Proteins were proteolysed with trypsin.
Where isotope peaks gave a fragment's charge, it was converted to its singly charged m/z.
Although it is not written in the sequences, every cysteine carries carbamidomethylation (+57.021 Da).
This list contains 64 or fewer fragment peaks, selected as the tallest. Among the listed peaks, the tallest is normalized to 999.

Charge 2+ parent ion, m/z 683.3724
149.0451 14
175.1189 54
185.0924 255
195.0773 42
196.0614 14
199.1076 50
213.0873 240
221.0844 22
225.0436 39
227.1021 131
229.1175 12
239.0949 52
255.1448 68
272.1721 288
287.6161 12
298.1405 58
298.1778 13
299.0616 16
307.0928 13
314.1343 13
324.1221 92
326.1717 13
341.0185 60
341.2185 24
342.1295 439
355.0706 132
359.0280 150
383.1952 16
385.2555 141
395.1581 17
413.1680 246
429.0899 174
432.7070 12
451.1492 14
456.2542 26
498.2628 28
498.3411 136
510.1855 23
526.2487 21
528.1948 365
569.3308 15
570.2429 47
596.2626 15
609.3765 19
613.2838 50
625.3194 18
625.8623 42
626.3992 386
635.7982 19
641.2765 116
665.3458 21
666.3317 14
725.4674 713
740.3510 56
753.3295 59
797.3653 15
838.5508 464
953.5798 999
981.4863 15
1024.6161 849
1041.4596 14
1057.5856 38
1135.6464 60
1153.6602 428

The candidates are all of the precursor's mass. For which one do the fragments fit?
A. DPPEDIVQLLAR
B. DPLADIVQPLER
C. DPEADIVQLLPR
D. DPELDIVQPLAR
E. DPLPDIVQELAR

C; DPEADIVQLLPR.

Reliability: 99%
Peaks accounted for: 175.1189 is y1, 185.0924 is a2, 195.0773 is b2-H2O, 199.1076 is int. PE-CO, 213.0873 is b2, 227.1021 is int. PE, 229.1175 is int. DI, 255.1448 is y2-NH3, 272.1721 is y2, 298.1405 is int. PEA, 314.1343 is a3, 324.1221 is b3-H2O, 341.2185 is int. IVQ, 342.1295 is b3, 385.2555 is y3, 395.1581 is b4-H2O, 413.1680 is b4, 498.3411 is y4, 510.1855 is b5-H2O, 526.2487 is int. PEADI, 528.1948 is b5, 609.3765 is y5-NH3, 613.2838 is a6, 625.3194 is int. PEADIV, 625.8623 is y11++, 626.3992 is y5, 641.2765 is b6, 725.4674 is y6, 740.3510 is b7, 838.5508 is y7, 953.5798 is y8, 981.4863 is b9, 1024.6161 is y9, 1135.6464 is y10-H2O, 1153.6602 is y10